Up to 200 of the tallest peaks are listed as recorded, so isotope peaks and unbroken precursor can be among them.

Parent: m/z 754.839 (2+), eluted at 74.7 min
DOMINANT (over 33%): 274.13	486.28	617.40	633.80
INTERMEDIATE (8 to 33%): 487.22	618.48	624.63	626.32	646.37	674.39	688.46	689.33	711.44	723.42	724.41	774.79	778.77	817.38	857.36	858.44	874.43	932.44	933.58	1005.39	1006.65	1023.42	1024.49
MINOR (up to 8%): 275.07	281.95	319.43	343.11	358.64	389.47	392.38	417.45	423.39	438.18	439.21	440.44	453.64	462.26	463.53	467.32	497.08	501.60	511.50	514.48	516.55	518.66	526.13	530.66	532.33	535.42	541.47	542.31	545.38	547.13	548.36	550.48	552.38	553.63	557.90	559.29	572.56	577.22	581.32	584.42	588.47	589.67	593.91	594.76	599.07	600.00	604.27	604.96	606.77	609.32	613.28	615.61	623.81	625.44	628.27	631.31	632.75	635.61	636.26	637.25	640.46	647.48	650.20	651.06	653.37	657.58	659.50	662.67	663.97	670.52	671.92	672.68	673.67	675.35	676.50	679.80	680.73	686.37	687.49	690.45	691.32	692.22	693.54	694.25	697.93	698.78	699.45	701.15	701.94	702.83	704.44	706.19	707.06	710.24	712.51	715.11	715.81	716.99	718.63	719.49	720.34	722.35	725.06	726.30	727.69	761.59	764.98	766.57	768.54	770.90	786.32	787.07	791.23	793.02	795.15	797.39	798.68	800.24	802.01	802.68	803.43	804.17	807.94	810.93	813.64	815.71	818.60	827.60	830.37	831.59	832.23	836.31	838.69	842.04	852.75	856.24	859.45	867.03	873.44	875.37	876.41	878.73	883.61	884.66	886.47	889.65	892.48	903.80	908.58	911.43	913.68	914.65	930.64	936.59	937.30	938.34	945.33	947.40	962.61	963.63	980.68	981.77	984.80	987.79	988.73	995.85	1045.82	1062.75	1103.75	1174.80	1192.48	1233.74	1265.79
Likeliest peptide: EEFK(carb)DEAMPDVR
Confidence: 0.90
Monoisotopic mass: 1507.6613 Da | Share of listed intensity explained: 30% | Bonds covered: 6 of 11 | Stretches of unproven order: E1-K4, P9-D10, V11-R12
Assigned peaks: y4 (486.28), y5 (617.40), y2 (274.13), y8 (932.44), b7-H2O (874.43), b8 (1023.42), y6 (688.46), y4 iso1 (487.22), y7 (817.38), y8 iso1 (933.58), b8 iso1 (1024.49), b8-H2O (1005.39), y6 iso1 (689.33), y5 iso1 (618.48), b5-H2O (674.39), b4-H2O (559.29)

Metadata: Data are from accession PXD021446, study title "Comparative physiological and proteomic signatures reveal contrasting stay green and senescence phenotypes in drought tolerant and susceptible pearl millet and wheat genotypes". The study's record names Triticum aestivum and [Pennisetum] glaucum subsp. monodii. Protein digestion was performed with trypsin. Recorded with CID fragmentation (instrument: LTQ Orbitrap Elite). Low-resolution MS/MS; allow 0.5 m/z on fragment masses.